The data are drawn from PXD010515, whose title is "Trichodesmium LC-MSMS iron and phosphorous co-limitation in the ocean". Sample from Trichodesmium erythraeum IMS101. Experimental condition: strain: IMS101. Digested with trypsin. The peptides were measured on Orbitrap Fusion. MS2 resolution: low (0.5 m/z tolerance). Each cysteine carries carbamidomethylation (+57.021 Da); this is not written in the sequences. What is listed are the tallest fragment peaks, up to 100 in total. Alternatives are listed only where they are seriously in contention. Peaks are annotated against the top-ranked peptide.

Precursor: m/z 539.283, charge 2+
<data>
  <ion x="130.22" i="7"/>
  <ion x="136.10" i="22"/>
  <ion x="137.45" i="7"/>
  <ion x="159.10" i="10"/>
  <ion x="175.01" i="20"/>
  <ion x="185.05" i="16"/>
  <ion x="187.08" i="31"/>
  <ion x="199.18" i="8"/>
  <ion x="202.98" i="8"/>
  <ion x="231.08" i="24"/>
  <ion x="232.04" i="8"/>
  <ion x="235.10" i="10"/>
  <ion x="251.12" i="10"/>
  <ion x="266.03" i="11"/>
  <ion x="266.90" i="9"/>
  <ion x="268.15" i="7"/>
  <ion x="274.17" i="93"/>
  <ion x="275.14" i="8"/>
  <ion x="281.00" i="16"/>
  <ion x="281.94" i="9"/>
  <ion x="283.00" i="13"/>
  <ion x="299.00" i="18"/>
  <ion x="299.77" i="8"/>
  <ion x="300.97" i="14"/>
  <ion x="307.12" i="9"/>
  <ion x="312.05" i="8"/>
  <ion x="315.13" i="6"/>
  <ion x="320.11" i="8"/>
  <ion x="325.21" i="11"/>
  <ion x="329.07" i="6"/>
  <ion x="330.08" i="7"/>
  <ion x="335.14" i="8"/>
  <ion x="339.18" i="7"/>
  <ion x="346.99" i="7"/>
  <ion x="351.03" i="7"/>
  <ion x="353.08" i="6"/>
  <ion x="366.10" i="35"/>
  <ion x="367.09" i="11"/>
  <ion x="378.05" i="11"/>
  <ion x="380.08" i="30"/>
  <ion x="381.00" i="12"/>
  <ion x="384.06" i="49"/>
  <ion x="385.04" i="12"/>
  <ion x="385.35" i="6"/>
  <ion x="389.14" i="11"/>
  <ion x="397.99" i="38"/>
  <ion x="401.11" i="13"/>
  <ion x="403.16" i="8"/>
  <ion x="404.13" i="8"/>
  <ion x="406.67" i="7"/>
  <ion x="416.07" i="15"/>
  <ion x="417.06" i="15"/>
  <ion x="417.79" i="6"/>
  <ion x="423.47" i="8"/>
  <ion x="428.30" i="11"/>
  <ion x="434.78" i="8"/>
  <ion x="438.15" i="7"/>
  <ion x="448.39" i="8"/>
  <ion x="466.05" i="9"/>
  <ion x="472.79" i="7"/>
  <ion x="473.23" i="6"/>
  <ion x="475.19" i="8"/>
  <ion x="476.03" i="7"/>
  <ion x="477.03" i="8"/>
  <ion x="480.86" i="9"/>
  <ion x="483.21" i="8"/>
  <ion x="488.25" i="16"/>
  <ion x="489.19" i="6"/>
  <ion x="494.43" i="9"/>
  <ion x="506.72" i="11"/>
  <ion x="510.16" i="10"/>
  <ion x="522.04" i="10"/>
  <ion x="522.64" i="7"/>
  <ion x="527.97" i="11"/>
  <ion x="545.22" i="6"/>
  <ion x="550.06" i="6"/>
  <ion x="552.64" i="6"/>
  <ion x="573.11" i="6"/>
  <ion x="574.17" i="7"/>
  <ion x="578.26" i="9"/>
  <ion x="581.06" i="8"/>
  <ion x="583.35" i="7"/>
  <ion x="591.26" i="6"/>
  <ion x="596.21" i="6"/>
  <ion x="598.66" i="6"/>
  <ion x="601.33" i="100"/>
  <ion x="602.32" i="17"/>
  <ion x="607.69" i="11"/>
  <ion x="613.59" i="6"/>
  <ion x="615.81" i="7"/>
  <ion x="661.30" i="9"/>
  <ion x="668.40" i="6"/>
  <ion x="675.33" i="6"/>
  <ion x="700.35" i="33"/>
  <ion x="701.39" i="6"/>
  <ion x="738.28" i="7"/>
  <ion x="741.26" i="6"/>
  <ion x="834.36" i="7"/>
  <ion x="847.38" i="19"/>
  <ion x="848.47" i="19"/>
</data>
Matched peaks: y1 +R (175.01), y2 +V (274.17), y3 +D (389.14), y4 +V (488.25), y5 +L (601.33), y6 +V (700.35), y7 +F (847.38), b2 +DD (231.08), b3 +F (378.05), y5-18 (583.35), a2 (202.98), y4 M+1 (489.19), y5 M+1 (602.32), y6 M+1 (701.39)
Rank 1: DDFVLVDVR
How sure: 99%
Mods: none
Monoisotopic mass: 1076.5502 Da
Intensity explained: 29%
Bonds covered: 7 of 8
Source protein: UBA/THIF-type NAD/FAD binding fold (Tery_1108, Q116V2)
Position in protein: 299-307
Organism: Trichodesmium erythraeum
Measured neutral mass: 1076.551 Da